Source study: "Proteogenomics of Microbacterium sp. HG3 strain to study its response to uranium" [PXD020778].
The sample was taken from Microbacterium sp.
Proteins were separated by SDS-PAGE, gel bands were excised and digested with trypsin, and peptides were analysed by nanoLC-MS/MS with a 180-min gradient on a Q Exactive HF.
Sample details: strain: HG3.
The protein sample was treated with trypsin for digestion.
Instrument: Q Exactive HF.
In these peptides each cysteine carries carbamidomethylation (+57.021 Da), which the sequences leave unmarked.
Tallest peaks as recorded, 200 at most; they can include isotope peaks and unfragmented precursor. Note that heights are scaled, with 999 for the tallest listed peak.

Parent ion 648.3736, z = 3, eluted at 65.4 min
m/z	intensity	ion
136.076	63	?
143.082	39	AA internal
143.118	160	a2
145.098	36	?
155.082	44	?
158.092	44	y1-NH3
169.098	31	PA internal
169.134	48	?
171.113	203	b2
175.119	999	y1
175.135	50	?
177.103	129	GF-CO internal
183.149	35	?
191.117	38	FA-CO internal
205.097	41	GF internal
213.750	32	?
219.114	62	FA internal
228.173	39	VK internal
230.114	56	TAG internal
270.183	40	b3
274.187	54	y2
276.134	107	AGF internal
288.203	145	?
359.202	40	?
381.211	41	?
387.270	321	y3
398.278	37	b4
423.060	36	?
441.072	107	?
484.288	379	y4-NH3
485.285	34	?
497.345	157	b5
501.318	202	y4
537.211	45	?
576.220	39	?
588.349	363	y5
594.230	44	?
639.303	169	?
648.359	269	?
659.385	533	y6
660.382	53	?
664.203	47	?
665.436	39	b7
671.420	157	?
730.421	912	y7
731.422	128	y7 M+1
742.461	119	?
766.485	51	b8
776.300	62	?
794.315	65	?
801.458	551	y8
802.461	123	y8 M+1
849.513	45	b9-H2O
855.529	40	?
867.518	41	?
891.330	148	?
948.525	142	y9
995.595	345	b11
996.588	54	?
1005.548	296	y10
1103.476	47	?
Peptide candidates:
1) VAVKVPATTAGFAAASNLVR [99%]
Monoisotopic mass: 1942.1000 Da; Precursor mass error: -0.5 ppm; Share of listed intensity explained: 76%; Backbone bonds with an ion: 16 of 19; Observed mass: 1942.099 Da